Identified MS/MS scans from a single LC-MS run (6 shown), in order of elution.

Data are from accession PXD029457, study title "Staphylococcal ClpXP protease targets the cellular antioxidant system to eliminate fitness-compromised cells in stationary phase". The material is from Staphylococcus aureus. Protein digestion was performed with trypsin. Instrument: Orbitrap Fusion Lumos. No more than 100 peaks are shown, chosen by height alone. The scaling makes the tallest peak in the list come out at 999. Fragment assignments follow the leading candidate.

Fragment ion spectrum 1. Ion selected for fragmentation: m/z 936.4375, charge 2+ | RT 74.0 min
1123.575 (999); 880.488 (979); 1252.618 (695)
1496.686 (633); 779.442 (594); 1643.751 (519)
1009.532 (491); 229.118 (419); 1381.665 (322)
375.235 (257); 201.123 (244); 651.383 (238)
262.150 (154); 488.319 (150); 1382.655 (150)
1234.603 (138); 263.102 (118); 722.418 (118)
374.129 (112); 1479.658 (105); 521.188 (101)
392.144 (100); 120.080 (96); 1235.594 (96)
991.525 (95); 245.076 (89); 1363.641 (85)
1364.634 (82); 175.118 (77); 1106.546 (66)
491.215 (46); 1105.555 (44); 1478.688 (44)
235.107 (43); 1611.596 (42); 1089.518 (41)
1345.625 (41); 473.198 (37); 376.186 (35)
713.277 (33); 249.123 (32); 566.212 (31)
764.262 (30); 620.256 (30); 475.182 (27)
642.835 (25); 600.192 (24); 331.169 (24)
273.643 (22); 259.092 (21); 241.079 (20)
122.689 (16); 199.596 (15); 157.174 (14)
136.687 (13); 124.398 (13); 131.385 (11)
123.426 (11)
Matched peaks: 120.080: imm(F); 175.118: y1; 201.123: a2; 229.118: b2; 235.107: internal AY; 245.076: internal DE; 259.092: internal EE; 262.150: y2; 263.102: internal FD; 375.235: y3; 376.186: b3; 392.144: internal EFD; 473.198: b4-H2O; 488.319: y4; 491.215: b4; 521.188: internal EFDE; 620.256: b5; 651.383: y5; 722.418: y6; 779.442: y7; 880.488: y8; 991.525: y9-H2O; 1009.532: y9; 1105.555: y10-H2O; 1106.546: y10-NH3; 1123.575: y10; 1234.603: y11-H2O; 1252.618: y11; 1363.641: y12-H2O; 1364.634: y12-H2O 13C; 1381.665: y12; 1478.688: y13-H2O; 1479.658: y13-NH3; 1496.686: y13; 1643.751: y14
Best hit: VEFDEENETGAYILSR
Chance of being right: 0.99
Modifications: none
Precursor mass error: +1.0 ppm
Neutral mass: 1870.860 Da

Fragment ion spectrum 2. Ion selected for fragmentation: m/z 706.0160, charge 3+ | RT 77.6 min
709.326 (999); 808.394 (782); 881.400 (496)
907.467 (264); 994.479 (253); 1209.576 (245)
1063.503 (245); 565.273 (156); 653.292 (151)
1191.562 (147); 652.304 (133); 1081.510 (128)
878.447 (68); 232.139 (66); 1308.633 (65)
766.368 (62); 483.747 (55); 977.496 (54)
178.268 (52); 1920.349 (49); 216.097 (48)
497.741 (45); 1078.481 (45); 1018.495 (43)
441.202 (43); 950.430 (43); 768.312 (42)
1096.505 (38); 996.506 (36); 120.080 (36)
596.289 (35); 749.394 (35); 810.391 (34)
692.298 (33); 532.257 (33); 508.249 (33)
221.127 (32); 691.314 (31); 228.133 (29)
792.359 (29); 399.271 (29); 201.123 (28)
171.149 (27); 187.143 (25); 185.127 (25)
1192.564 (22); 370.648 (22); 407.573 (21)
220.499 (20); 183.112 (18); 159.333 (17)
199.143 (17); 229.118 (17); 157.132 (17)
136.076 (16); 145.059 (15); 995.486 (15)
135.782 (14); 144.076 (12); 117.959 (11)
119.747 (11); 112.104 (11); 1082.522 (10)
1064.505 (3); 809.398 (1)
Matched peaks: 120.080: imm(F); 145.059: internal GS; 157.132: a2; 171.149: internal VV-CO; 183.112: internal LS-H2O; 185.127: b2; 199.143: internal VV; 201.123: internal LS; 216.097: internal SQ; 228.133: internal QV; 229.118: internal DI; 232.139: y2; 441.202: b8++; 497.741: b9++; 508.249: y4; 532.257: b10-H2O++; 565.273: y5; 596.289: b11-H2O++; 652.304: y6; 653.292: b6; 691.314: y7-H2O; 692.298: y7-NH3; 709.326: y7; 766.368: b7; 808.394: y8; 809.398: y8 13C; 878.447: b17++; 881.400: b8; 907.467: y9; 994.479: b9; 995.486: b9 13C; 1018.495: y10-NH3; 1063.503: b10-H2O; 1064.505: b10-H2O 13C; 1081.510: b10; 1082.522: b10 13C; 1191.562: b11-H2O; 1192.564: b11-H2O 13C; 1209.576: b11; 1308.633: b12
Best hit: LASEHDIDLSQVVGSGFEGR
Chance of being right: 0.99
Modifications: none
Precursor mass error: +1.4 ppm
Neutral mass: 2115.026 Da

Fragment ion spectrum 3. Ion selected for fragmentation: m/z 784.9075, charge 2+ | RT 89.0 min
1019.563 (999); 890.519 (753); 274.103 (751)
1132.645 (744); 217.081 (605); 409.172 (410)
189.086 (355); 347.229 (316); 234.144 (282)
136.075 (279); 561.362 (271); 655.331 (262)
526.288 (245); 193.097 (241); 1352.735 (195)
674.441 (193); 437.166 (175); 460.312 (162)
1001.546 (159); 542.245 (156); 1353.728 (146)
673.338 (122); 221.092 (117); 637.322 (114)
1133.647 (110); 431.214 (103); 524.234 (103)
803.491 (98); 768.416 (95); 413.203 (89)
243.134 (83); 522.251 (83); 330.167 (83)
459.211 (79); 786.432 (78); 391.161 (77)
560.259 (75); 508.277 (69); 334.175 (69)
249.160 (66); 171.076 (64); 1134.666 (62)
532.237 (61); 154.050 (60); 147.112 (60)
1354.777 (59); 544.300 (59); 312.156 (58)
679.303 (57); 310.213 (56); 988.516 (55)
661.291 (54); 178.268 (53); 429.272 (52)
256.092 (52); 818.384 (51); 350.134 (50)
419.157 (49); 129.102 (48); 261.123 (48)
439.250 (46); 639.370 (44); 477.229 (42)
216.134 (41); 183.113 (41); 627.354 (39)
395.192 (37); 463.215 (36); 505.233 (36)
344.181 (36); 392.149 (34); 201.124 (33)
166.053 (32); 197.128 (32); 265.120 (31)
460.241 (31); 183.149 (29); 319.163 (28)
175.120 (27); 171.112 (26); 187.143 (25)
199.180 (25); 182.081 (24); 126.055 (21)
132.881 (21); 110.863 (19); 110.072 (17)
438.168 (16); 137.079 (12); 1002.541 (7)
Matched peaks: 129.102: y1-H2O; 136.075: imm(Y); 137.079: imm(Y) 13C; 147.112: y1; 183.113: internal IS-H2O; 189.086: a2; 193.097: internal GY-CO; 201.124: internal IS; 216.134: y2-H2O; 217.081: b2; 221.092: internal GY; 234.144: y2; 243.134: internal LE; 256.092: b3-H2O; 274.103: b3; 312.156: internal LES-H2O; 330.167: internal LES; 334.175: internal GYL; 344.181: internal ELT; 347.229: y3; 350.134: internal EGY; 409.172: a4; 419.157: b4-H2O; 431.214: internal SELT; 437.166: b4; 438.168: b4 13C; 459.211: internal LESE; 460.312: y4; 463.215: internal EGYL; 532.237: b5-H2O; 561.362: y5; 661.291: b6-H2O; 674.441: y6; 679.303: b6; 803.491: y7; 890.519: y8; 1001.546: y9-H2O; 1002.541: y9-H2O 13C; 1019.563: y9; 1132.645: y10; 1133.647: y10 13C; 1352.735: y12; 1353.728: y12 13C
Best hit: SEGYLESELTIISK
Chance of being right: 0.99
Modifications: none
Precursor mass error: +1.5 ppm
Neutral mass: 1567.800 Da

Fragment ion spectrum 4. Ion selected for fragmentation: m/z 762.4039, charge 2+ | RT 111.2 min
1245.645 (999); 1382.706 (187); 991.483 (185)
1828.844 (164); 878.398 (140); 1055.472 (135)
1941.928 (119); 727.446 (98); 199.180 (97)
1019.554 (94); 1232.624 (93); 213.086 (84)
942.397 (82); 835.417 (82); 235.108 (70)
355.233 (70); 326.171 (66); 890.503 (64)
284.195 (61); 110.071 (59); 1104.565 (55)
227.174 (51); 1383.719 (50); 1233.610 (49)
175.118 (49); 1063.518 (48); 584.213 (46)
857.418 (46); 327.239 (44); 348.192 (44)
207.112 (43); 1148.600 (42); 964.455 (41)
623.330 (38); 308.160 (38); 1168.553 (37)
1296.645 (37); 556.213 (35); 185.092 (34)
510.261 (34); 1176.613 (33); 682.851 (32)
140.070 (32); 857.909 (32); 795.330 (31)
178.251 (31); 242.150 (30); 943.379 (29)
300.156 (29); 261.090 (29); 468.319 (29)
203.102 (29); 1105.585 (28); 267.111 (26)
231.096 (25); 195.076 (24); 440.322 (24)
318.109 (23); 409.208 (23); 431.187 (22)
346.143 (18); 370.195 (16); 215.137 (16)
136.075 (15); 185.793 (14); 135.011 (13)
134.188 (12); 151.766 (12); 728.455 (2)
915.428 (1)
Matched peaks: 136.075: imm(Y); 207.112: a2; 235.108: b2; 348.192: b3; 409.208: y3; 510.261: y4; 835.417: y7; 964.455: y8; 1063.518: y9; 1176.613: y10
Best hit: AYLLVEPDLTFDK
Chance of being right: 0.90
Modifications: none
Precursor mass error: +0.9 ppm
Neutral mass: 1522.793 Da

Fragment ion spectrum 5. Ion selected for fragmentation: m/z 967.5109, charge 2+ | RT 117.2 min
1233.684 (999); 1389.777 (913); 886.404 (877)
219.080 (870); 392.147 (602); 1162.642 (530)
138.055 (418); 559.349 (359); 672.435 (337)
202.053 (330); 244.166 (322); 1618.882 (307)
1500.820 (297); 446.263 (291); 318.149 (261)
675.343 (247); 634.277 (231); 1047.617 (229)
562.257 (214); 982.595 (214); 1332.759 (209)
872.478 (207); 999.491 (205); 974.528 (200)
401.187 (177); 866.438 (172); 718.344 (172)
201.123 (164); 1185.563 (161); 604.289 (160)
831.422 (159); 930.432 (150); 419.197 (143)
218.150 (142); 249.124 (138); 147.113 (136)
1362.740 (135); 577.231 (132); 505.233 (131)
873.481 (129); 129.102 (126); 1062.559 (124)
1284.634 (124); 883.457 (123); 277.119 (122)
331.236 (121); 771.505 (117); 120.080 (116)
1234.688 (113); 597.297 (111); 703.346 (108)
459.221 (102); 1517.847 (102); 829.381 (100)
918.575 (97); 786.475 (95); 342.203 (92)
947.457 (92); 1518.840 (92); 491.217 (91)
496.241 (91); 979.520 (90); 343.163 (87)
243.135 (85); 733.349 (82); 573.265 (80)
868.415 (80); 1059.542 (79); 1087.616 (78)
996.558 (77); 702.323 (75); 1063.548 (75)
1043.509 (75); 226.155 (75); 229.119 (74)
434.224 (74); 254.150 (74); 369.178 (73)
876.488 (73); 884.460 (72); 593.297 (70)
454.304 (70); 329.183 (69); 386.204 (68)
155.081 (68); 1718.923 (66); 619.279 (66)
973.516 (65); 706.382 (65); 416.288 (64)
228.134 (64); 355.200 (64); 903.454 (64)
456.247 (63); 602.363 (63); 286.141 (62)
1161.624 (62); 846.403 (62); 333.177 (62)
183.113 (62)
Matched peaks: 120.080: imm(F); 129.102: y1-H2O; 147.113: y1; 333.177: y3; 434.224: y4; 872.478: y8; 873.481: y8 13C; 973.516: y9; 1062.559: b11; 1233.684: y11; 1234.688: y11 13C; 1500.820: b15
Best hit: VSSGELGAFITPIDITADK
Chance of being right: 0.90
Modifications: none
Precursor mass error: +1.5 ppm
Neutral mass: 1933.007 Da
Probable co-eluting peptide: INDC[+57.0215]FELLSM[+15.9949]VTYADK/2 at m/z 967.95, with 228.134: b2; 343.163: b3; 496.241: y4; 930.432: y8; 1043.509: y9

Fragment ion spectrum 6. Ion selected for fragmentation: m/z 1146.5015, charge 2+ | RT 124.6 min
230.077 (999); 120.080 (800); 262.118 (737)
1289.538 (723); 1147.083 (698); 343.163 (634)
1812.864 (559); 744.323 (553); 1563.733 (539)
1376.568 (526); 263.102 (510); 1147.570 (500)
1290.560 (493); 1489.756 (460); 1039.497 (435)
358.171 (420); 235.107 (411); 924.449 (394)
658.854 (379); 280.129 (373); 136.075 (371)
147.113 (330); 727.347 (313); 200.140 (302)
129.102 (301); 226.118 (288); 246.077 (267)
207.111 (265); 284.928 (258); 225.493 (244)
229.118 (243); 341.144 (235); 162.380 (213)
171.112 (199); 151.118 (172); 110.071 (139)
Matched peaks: 110.071: imm(H); 120.080: imm(F); 136.075: imm(Y); 230.077: b2; 262.118: y2-H2O; 263.102: y2-NH3; 280.129: y2; 343.163: b3; 744.323: b6; 1289.538: b11; 1376.568: b12
Best hit: DNIYTHPTM[+15.9949]AESFNDLFNF
Chance of being right: 0.90
Modifications: oxidation on M9
Precursor mass error: +1.9 ppm
Neutral mass: 2290.988 Da